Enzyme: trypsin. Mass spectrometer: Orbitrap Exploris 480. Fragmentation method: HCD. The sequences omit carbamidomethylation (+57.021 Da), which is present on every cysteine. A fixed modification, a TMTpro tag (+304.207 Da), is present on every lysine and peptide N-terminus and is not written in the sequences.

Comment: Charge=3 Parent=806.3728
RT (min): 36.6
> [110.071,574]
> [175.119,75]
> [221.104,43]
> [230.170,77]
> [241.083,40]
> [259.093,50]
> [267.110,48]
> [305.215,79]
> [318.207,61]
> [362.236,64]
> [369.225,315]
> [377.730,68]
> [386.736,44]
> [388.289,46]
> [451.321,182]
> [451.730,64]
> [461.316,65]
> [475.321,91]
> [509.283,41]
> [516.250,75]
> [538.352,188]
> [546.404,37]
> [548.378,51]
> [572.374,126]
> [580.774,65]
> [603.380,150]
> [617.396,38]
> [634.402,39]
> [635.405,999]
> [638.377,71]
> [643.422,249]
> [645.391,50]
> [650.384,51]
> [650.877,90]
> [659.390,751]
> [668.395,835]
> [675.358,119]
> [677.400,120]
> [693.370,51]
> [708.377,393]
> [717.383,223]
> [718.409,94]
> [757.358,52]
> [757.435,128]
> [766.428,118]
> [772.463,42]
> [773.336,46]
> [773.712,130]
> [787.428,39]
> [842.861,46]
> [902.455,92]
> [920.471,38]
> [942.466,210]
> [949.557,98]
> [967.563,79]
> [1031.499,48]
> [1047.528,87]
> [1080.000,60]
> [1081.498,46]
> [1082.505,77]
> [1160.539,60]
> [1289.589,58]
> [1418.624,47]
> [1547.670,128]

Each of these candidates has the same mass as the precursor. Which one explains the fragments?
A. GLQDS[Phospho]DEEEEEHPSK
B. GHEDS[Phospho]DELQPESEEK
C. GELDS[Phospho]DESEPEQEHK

GLQDS[Phospho]DEEEEEHPSK, labeled A. Matched ions (b and y): 10 for A, 2 for B and 2 for C.

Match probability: 99%
Annotation:
* 110.071 = imm(H)
* 305.215 = whole tag
* 318.207 = y3 2+
* 362.236 = b1
* 377.730 = y4-H2O 2+
* 386.736 = y4 2+
* 451.321 = y1
* 475.321 = b2
* 538.352 = y2
* 603.380 = b3
* 617.396 = y3-H2O
* 635.405 = y3
* 718.409 = b4
* 772.463 = y4
* 773.712 = p-H3PO4 3+
* 787.428 = b5-H3PO4
* 842.861 = b12-H3PO4 2+
* 902.455 = b6-H3PO4
* 1031.499 = b7-H3PO4
* 1160.539 = b8-H3PO4
* 1289.589 = b9-H3PO4
* 1418.624 = b10-H3PO4
* 1547.670 = b11-H3PO4